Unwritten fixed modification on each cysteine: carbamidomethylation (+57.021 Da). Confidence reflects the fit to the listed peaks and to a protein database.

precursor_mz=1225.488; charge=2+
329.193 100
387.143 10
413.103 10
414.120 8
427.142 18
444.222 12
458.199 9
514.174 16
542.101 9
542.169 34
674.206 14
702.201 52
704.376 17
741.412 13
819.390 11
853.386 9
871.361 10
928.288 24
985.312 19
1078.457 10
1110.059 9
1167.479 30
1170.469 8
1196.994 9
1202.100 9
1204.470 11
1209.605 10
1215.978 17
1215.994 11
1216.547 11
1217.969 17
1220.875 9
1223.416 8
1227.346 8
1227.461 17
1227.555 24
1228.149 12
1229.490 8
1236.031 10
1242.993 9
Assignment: none found
Neutral mass: 2448.961 Da

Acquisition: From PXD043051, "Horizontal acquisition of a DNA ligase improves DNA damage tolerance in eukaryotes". In terms of species, the sample is from Adineta vaga. Conditions of this sample: material: whole animal soluble protein extract. Proteins were digested with trypsin. Mass spectrometer used: timsTOF Pro.